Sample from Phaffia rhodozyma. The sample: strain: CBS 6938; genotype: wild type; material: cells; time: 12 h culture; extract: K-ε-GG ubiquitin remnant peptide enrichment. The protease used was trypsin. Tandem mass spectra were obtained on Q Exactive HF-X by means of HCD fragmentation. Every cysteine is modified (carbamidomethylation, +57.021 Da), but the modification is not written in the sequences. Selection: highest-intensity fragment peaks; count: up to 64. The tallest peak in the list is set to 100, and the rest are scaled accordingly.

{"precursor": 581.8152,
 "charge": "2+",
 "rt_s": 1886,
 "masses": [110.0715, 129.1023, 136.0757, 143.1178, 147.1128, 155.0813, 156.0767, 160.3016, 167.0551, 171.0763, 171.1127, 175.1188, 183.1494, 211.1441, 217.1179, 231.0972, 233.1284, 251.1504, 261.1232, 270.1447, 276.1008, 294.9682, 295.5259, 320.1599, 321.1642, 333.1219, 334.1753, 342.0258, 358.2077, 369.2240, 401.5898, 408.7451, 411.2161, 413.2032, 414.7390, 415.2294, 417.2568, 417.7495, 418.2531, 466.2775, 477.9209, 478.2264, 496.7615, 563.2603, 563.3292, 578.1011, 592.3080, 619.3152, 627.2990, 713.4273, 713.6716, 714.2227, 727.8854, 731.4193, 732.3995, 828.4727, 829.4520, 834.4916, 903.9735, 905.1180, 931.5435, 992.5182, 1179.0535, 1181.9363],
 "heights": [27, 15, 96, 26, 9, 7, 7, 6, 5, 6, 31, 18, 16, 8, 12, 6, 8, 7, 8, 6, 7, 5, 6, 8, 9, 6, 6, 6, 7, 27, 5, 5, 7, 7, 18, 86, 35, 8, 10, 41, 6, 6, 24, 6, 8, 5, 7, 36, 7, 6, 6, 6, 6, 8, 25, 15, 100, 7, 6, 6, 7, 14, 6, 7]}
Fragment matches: y1+ +R (175.1188) | y2+ +K(+114.04) (417.2568) | y4+ +SD (619.3152) | y5+ +L (732.3995) | y6+ +P (829.4520) | y6++ (415.2294) | y7+ +Y (992.5182) | y7++ (496.7615) | b2+ +AV (171.1127) | b3+ +Y (334.1753) | a2+ (143.1178) | int PL-CO (183.1494) | int PL (211.1441) | int YP-CO (233.1284) | int YP (261.1232) | int PLSD (413.2032) | imm Y (136.0757)
Peptide: AVYPLSDK(+114.04)R
Reliability: 0.99
Alternative assignments: none
Mods: a diglycine remnant of ubiquitin on K8; Molecular formula: C51H83N15O16; Error: +1.4 ppm; Share of listed intensity explained: 57%; Source protein: Methionine aminopeptidase (A0A0F7STT0); Residues: 80-88